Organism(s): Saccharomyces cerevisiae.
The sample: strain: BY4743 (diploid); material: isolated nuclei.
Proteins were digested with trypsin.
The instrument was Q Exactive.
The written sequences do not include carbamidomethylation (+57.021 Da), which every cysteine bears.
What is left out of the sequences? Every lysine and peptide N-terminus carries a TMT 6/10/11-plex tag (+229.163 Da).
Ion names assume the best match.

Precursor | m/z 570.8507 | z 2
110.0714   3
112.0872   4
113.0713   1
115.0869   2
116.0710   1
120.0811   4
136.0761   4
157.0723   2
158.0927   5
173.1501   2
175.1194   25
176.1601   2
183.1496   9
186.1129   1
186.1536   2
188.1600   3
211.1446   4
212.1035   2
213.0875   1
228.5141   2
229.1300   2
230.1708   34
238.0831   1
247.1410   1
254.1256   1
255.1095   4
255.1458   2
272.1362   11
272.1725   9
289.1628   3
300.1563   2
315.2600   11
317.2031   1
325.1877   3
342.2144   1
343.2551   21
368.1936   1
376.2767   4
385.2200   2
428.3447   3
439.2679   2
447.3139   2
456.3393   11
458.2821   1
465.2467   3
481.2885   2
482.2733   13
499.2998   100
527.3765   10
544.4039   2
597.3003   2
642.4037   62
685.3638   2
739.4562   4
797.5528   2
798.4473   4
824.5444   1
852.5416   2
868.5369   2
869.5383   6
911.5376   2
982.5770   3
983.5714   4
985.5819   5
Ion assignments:
499.2998 y4
642.4037 b4
230.1708 tag ion
175.1194 y1
343.2551 b1
482.2733 y4-NH3
456.3393 b2
272.1362 y2-NH3
315.2600 a1
527.3765 b3
183.1496 PI-CO internal
158.0927 y1-NH3
112.0872 imm(R-NH3)
211.1446 PI internal
798.4473 y7
739.4562 b5
428.3447 a2
325.1877 PIN internal
289.1628 y2
481.2885 y4-H2O
852.5416 b6
597.3003 y5-NH3
685.3638 y6
300.1563 IAD internal
385.2200 y3-NH3
824.5444 a6
213.0875 DP internal
Match: LIADPINR (confidence 0.99)
PTMs: only the fixed ones
Precursor error: +0.3 ppm
Explained intensity: 79%
Cleavages seen: 7 of 7
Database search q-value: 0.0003
Precursor neutral mass: 1139.687 Da